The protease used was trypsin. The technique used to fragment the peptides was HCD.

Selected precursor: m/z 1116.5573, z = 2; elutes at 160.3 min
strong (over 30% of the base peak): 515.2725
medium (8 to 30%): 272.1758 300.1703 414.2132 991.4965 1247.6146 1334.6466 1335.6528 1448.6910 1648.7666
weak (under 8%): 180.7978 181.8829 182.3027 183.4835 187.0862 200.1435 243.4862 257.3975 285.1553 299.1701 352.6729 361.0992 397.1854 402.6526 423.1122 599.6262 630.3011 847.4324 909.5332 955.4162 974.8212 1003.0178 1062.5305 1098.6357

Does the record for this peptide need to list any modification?
No, nothing to report.

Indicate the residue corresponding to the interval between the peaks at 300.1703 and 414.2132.
With a residue mass of 114.0429, asparagine (N) matches the gap of 114.0429.

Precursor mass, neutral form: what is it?
2231.100 Da = 2 × (m/z − 1.00728).

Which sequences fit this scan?
WLNAVEANSGGAATFIDGPWR
Assignment confidence: fairly high, 90%

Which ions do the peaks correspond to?
272.1758: a2
285.1553: int NAV
299.1701: int LNA
300.1703: b2
397.1854: b3-17
414.2132: b3
515.2725: y4
630.3011: y5
991.4965: y8
1062.5305: y9
1247.6146: y12
1334.6466: y13
1335.6528: y13 13C
1448.6910: y14
1648.7666: y16

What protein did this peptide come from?
Calcineurin-like phosphoesterase domain-containing protein (CT0725, Q8KEG4), residues 516 to 536.

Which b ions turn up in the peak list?
b2 and b3.

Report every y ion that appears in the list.
y4, y5, y8, y9, y12, y13, y14 and y16.

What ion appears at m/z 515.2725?
The m/z 515.2725 peak is y4, meaning the last 4 residues (GPWR), charge 1+.